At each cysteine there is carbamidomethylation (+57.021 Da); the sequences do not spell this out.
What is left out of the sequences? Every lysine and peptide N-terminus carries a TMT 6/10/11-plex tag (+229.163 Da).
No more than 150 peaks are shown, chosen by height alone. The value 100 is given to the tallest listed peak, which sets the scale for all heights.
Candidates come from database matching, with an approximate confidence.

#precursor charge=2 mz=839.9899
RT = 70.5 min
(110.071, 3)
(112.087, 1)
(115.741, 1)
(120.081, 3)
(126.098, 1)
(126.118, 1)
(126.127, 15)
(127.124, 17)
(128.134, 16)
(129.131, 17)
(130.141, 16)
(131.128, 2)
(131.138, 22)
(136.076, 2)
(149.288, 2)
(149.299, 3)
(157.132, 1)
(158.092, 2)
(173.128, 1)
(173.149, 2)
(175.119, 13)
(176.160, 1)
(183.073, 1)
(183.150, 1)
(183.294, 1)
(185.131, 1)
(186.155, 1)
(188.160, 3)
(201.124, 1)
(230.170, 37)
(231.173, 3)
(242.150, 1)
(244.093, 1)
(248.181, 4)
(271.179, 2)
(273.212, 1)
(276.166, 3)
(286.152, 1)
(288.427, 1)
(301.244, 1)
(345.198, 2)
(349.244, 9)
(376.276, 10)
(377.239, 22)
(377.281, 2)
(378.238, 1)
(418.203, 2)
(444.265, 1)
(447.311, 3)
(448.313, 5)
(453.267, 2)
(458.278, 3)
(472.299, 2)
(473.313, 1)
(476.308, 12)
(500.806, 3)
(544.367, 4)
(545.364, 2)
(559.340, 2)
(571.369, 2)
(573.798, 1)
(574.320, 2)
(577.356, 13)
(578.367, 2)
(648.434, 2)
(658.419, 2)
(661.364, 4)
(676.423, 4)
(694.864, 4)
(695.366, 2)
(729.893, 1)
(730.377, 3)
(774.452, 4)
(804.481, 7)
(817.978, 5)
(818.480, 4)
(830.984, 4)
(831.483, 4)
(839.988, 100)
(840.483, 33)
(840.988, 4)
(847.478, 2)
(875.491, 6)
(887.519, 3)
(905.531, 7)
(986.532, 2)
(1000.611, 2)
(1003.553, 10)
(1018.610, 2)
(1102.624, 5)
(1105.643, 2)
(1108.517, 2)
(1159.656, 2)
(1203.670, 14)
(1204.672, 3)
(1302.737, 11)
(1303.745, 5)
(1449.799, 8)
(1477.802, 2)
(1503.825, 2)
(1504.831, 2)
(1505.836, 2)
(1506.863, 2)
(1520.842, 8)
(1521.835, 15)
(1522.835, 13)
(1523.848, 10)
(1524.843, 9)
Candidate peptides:
* FVTVQTISGTGALR (prob. 0.99)
Modified residues: only the fixed ones; Molecular formula: C72[13C]4H128N19[15N]O22; Monoisotopic mass: 1677.9617 Da; Matched intensity: 72%; Cleavages seen: 9 of 13; Measured neutral mass: 1677.965 Da; Order not shown by the fragments: G9-L13
Interpreted peaks: 112.087 -> immonium R-NH3; 120.081 -> immonium F; 126.118 -> reporter ion; 126.127 -> reporter ion; 127.124 -> reporter ion; 128.134 -> reporter ion; 129.131 -> reporter ion; 130.141 -> reporter ion; 131.138 -> reporter ion; 158.092 -> y1-NH3; 173.128 -> internal VT-CO; 175.119 -> y1; 201.124 -> internal VT; 230.170 -> intact tag; 231.173 -> intact tag M+1; 242.150 -> internal GAL; 271.179 -> y2-NH3; 349.244 -> a1; 377.239 -> b1; 378.238 -> b1 M+1; 448.313 -> a2; 476.308 -> b2; 559.340 -> b3-H2O; 577.356 -> b3; 658.419 -> b4-H2O; 661.364 -> y7; 676.423 -> b4; 774.452 -> y8; 804.481 -> b5; 830.984 -> prec-H2O^2+; 831.483 -> prec-H2O^2+ M+1; 839.988 -> prec^2+; 840.483 -> prec^2+ M+1; 840.988 -> prec^2+ M+2; 875.491 -> y9; 887.519 -> b6-H2O; 905.531 -> b6; 986.532 -> y10-NH3; 1000.611 -> b7-H2O; 1003.553 -> y10; 1018.610 -> b7; 1102.624 -> y11; 1105.643 -> b8; 1203.670 -> y12; 1204.672 -> y12 M+1; 1302.737 -> y13; 1303.745 -> y13 M+1

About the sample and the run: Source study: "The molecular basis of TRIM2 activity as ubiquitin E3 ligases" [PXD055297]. Species listed for the study: Homo sapiens and Mus musculus. Recorded for this sample: method: TMT isobaric labelling, high pH reversed-phase fractionation, nanoLC-MS/MS DDA; fraction: fraction 11. Proteolysis was carried out with trypsin. Dissociation method: HCD.